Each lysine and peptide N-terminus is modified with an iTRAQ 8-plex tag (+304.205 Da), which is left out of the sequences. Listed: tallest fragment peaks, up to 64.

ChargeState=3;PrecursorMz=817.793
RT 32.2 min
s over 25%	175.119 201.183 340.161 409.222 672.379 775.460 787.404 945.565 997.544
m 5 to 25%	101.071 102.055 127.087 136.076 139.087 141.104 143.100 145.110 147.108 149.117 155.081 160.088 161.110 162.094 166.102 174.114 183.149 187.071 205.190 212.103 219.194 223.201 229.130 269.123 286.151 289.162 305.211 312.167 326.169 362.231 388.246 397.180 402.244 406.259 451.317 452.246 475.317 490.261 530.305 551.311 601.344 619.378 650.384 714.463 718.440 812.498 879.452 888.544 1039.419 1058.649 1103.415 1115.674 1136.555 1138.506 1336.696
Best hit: GLSGVGLGLGPGGQPIDAAQLNR [0.99]
Mods: only the fixed ones; Chemical formula: C99[13C]7H179N32[15N]O33; Species: Acanthochromis polyacanthus; Observed mass: 2450.357 Da; Order taken from the database: S3-V5, P11-Q14, P15-I16
Fragment ions: 175.119 -> y_1, 289.162 -> y_2, 402.244 -> y_3, 530.305 -> y_4, 601.344 -> y_5, 672.379 -> y_6, 787.404 -> y_7, 997.544 -> y_9, 1336.696 -> y_13, 362.231 -> b_1, 475.317 -> b_2, 718.440 -> b_5, 775.460 -> b_6, 888.544 -> b_7, 945.565 -> b_8, 1058.649 -> b_9, 1115.674 -> b_10, 127.087 -> int GP-28, 155.081 -> int GP, 187.071 -> int DA, 212.103 -> int GPG, 269.123 -> int GPGG, 326.169 -> int PID, 340.161 -> int PGGQ, 101.071 -> imm(Q), 305.211 -> cleaved tag

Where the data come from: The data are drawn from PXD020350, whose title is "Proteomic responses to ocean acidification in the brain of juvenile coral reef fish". Organism of origin: Acanthochromis polyacanthus. Experimental condition: material: whole brain; time: juvenile, 5 weeks old; extract: protein, tryptic peptides, SCX fractionated; mixed channels: control and elevated CO2 (short-term, long-term, inter-generational) for sensitive and tolerant parental phenotypes. The digesting enzyme was trypsin. Measured on Q Exactive HF.